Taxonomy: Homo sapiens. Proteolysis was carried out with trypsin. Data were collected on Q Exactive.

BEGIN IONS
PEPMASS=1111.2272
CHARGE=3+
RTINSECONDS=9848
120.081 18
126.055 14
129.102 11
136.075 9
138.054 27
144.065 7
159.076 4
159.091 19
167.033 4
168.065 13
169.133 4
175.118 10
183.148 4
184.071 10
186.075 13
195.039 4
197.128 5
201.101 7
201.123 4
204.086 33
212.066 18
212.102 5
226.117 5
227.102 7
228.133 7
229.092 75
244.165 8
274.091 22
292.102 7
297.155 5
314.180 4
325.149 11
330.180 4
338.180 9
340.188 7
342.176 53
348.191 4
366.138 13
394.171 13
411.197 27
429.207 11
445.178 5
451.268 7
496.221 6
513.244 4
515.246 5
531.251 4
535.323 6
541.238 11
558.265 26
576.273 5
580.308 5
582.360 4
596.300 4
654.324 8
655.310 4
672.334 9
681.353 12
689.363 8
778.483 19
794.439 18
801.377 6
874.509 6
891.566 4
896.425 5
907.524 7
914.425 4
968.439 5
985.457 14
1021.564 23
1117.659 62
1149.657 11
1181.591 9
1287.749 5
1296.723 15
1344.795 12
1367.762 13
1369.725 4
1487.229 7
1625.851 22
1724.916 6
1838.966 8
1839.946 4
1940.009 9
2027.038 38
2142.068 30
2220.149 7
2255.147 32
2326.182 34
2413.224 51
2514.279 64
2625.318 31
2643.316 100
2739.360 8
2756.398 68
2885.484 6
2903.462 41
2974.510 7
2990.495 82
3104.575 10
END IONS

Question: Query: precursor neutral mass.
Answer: By the relation M = (m/z − 1.00728) × 3, M is 3330.660 Da.

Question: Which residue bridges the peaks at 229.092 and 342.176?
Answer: A residue mass of 113.084, that of leucine or isoleucine (L/I), matches the observed gap of 113.084.

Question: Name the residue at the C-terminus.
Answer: Arginine [R].

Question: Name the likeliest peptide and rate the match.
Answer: NNLSFIETSALDSTNVEEAFKNILTEIYR
Confidence in the match: 99%
Lower-ranked matches: n/a

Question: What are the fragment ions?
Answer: 175.118 is y1, 338.180 is y2, 451.268 is y3, 580.308 is y4, 681.353 is y5, 794.439 is y6, 907.524 is y7, 1021.564 is y8, 1149.657 is y9, 1296.723 is y10, 1367.762 is y11, 1625.851 is y13, 1724.916 is y14, 1838.966 is y15, 1940.009 is y16, 2027.038 is y17, 2142.068 is y18, 2255.147 is y19, 2326.182 is y20, 2413.224 is y21, 2514.279 is y22, 2643.316 is y23, 2756.398 is y24, 2903.462 is y25, 2990.495 is y26, 229.092 is b2, 342.176 is b3, 429.207 is b4, 576.273 is b5, 689.363 is b6, 2625.318 is y23-H2O, 2739.360 is y24-NH3, 1487.229 is y26-NH3(2+), 212.066 is b2-NH3, 325.149 is b3-NH3, 411.197 is b4-H2O, 558.265 is b5-H2O, 672.334 is b6-NH3, 801.377 is b7-NH3, 201.101 is a2, 314.180 is a3, 159.076 is int SA, 201.123 is int LS, 228.133 is int NL, 330.180 is int LSF-H2O, 348.191 is int LSF, 120.081 is immonium F, 136.075 is immonium Y

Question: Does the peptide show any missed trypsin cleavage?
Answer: The sequence shows 1: after K21.

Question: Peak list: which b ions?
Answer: b2, b3, b4, b5 and b6.

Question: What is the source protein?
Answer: Ras-related protein Rab-11B (RAB11B, Q15907), residues 146 to 174.

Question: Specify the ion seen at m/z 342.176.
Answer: m/z 342.176 is assigned as b3, that is, the first 3 residues (NNL), charge 1+.